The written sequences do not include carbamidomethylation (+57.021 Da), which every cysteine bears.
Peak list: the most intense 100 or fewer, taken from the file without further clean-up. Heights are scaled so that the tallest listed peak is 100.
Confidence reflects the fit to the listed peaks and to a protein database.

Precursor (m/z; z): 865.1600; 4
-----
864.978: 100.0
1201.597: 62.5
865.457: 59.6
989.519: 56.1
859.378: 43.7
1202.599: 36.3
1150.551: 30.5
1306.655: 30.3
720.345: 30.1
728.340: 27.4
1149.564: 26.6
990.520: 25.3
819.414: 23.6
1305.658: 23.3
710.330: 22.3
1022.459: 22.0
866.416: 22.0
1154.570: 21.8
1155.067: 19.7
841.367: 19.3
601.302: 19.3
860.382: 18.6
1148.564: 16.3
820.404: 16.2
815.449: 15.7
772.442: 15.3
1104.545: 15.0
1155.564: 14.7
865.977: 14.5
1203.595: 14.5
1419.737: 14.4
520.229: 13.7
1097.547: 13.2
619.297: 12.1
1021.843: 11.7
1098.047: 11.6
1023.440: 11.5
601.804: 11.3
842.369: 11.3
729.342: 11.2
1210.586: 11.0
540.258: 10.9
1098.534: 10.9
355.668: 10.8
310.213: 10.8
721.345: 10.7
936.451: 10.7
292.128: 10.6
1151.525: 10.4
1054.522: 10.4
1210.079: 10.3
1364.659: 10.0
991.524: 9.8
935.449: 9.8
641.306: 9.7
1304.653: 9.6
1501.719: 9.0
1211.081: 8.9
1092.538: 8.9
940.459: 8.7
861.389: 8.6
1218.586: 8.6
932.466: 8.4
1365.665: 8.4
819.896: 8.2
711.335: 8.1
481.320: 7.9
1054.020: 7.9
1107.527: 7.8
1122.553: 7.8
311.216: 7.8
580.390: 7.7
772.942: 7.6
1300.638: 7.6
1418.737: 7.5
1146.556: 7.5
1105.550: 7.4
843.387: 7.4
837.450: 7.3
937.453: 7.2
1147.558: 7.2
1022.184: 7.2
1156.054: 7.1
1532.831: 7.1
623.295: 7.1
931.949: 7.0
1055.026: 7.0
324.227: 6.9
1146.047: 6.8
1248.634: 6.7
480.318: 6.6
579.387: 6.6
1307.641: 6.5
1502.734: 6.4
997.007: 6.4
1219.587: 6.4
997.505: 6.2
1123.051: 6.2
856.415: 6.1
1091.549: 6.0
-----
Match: HGMTLTSMYQNSNIQIHHYPN[Deamidated]GIVTVNCAR (prob. 99%)
Modified residues: deamidation on N21
Precursor mass error: -0.5 ppm
Protein match: Transforming growth factor-beta-induced protein ig-h3 (TGFBI, Q15582)
Residues: 187-216
Measured neutral mass: 3456.611 Da
Stretches of unproven order: G2-L5, Q15-I16, G22-I23, N27-R30
Annotation: 292.13 = internal YQ, 355.67 = b7-H2O²⁺, 520.23 = y4, 540.26 = b5, 601.30 = y11²⁺, 601.80 = y11²⁺ 13C, 619.30 = y5, 623.30 = b6-H2O, 641.31 = b6, 710.33 = b7-H2O, 711.34 = b7-H2O 13C, 720.35 = y6, 721.35 = y6 13C, 728.34 = b7, 729.34 = b7 13C, 819.41 = y7, 819.90 = y14²⁺, 841.37 = b8-H2O, 842.37 = b8-H2O 13C, 859.38 = b8, 860.38 = b8 13C, 861.39 = b8 13C2, 931.95 = y16-NH3²⁺, 940.46 = y16²⁺, 989.52 = y9, 990.52 = y9 13C, 991.52 = y9 13C2, 997.01 = y17²⁺, 997.51 = y17²⁺ 13C, 1054.02 = y18²⁺, 1054.52 = y18²⁺ 13C, 1055.03 = y18²⁺ 13C2, 1097.55 = y19²⁺, 1098.05 = y19²⁺ 13C, 1104.55 = y10, 1105.55 = y10 13C, 1107.53 = y29³⁺, 1146.05 = y20-NH3²⁺, 1146.56 = y20-NH3²⁺ 13C, 1154.57 = y20²⁺, 1155.07 = y20²⁺ 13C, 1155.56 = y20²⁺ 13C2, 1201.60 = y11, 1202.60 = y11 13C, 1203.60 = y11 13C2, 1210.08 = y21-NH3²⁺, 1210.59 = y21-NH3²⁺ 13C, 1211.08 = y21-NH3²⁺ 13C2, 1218.59 = y21²⁺, 1364.66 = y12, 1365.67 = y12 13C, 1501.72 = y13, 1502.73 = y13 13C

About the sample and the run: Organism(s): Homo sapiens. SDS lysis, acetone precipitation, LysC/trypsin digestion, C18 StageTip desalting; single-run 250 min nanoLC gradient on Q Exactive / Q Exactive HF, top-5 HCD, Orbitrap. Experimental condition: material: high-grade serous ovarian tumour tissue; clinical group: high-grade serous ovarian cancer. The digestion used trypsin. Fragmentation type: HCD.